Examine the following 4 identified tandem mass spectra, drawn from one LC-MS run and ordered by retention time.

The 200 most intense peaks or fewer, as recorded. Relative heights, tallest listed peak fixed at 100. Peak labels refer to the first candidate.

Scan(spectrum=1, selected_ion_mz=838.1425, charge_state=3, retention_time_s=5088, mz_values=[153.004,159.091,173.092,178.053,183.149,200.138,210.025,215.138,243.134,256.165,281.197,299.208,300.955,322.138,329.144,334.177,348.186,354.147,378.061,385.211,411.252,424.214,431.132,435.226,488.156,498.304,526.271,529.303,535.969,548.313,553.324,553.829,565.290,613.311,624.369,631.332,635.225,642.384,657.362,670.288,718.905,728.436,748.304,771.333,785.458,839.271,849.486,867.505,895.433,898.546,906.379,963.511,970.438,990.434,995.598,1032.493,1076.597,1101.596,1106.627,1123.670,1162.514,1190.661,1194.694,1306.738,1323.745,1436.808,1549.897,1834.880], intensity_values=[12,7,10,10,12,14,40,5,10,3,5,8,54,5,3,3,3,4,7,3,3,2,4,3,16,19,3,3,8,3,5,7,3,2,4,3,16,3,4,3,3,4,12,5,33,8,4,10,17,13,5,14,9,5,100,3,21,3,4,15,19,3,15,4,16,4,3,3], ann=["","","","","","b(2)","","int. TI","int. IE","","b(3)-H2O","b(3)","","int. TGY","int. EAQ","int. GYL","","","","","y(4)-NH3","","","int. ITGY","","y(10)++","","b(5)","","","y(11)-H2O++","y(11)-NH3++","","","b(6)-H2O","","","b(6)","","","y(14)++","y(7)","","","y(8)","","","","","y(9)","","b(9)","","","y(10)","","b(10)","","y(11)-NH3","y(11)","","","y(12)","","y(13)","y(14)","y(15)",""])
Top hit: AKVETITGYLIEAQPLGGSRPAIK
Certainty: firm

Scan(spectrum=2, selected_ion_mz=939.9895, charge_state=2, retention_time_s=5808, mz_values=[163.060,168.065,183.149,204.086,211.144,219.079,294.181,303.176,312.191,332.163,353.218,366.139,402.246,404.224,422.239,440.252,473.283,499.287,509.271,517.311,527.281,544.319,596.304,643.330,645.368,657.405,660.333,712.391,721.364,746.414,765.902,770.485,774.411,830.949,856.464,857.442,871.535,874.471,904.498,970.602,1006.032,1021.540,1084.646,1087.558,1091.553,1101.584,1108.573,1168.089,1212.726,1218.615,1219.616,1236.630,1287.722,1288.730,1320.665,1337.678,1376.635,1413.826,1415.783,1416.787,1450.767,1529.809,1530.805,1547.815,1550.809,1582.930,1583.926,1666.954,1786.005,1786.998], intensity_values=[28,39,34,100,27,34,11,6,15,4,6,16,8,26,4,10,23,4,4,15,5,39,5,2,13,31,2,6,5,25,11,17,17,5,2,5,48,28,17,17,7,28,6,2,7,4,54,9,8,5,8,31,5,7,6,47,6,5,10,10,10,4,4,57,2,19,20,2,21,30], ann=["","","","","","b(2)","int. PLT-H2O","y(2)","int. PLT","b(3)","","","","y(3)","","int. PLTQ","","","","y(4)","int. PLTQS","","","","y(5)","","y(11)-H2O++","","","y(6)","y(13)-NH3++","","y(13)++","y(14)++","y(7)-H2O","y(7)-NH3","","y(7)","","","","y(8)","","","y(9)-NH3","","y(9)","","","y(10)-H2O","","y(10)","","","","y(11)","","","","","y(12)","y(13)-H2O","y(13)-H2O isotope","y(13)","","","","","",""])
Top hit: SMIPLTQSFQTQLTQR
Certainty: firm

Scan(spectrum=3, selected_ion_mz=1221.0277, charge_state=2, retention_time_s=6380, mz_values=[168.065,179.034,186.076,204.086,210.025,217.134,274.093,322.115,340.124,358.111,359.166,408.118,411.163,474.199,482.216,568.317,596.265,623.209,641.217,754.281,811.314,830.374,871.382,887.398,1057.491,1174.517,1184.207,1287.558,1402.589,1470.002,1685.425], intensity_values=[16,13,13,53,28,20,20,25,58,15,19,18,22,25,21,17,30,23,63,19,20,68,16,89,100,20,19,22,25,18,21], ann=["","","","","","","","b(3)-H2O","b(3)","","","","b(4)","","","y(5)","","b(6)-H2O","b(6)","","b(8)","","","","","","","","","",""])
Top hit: SDHADDIGFMFGSC(cam)FWNGHIK
Certainty: good

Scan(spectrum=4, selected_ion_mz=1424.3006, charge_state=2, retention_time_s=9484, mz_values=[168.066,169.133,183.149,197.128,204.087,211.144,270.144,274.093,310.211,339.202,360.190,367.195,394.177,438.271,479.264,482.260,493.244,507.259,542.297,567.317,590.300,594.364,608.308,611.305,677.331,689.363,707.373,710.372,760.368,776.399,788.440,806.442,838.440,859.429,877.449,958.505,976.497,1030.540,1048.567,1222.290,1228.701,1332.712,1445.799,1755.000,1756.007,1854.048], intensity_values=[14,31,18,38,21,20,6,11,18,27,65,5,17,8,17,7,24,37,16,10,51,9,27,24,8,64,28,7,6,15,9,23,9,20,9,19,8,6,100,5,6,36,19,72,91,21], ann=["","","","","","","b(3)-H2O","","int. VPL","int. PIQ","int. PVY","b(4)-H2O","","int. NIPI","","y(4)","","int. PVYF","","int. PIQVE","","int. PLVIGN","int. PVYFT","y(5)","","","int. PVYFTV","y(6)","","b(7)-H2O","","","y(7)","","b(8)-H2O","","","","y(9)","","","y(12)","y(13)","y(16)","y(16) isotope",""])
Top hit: STVPVYFTVVPLVIGNIPIQVEAYTK
Certainty: good
Source protein: Complement C4-B (LOC106581002, A0A1S3NRS7)

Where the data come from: This sample is of Salmo salar origin. Sample conditions: material: blood plasma. Digestion of the proteins employed trypsin. Instrument: Q Exactive.